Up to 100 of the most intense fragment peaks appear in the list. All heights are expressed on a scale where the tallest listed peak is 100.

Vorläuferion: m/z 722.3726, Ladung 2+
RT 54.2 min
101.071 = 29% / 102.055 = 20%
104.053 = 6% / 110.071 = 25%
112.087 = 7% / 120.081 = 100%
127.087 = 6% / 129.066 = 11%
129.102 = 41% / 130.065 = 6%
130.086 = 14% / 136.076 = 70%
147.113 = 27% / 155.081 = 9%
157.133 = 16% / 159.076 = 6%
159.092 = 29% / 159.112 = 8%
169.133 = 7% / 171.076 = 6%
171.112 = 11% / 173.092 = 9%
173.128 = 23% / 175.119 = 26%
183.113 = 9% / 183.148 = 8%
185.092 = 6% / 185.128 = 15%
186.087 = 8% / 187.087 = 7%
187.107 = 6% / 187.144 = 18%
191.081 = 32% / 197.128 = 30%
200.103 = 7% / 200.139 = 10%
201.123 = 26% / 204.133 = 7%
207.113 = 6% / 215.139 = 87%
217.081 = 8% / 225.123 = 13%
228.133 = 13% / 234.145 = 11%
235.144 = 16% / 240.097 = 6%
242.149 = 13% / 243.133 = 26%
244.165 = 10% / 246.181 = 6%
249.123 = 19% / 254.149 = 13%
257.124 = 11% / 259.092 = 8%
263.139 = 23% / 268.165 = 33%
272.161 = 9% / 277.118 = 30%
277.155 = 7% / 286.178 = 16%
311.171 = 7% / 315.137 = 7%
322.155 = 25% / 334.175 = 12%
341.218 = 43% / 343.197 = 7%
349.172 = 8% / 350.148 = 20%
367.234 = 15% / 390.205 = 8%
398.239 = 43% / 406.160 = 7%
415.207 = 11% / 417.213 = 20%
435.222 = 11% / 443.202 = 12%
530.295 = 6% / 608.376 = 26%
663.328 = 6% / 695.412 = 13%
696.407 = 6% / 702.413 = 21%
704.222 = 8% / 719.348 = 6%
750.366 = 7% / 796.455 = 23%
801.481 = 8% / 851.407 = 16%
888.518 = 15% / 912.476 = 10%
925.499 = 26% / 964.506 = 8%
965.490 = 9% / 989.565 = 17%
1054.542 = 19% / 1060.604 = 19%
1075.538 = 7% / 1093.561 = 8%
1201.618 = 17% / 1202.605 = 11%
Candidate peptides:
1. EIFEETSPIGPPK, 99%
PTMs: none
Mass error: +0.9 ppm
Bond coverage: 10 of 12
Protein: DNA-directed RNA polymerase III subunit RPC8 (Polr3H, Q9VTL6)
Taxon: Drosophila melanogaster
Observed mass: 1442.731 Da
Assignments:
m/z 120.08: imm F
m/z 215.14: a2
m/z 398.24: y4
m/z 341.22: y3
m/z 129.10: y1-H2O
m/z 268.17: int. PIG
m/z 147.11: y1
m/z 925.50: y9
m/z 243.13: b2
m/z 608.38: y6
m/z 796.46: y8
m/z 102.06: a1
m/z 1054.54: y10
m/z 1201.62: y11
m/z 130.09: y1-NH3
m/z 225.12: b2-H2O
m/z 695.41: y7
m/z 244.17: y2
m/z 390.21: b3
m/z 406.16: int. FEE

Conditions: Sample: Drosophila melanogaster. Digestion: trypsin. The mass spectrometer used was Q Exactive, with HCD as the fragmentation method.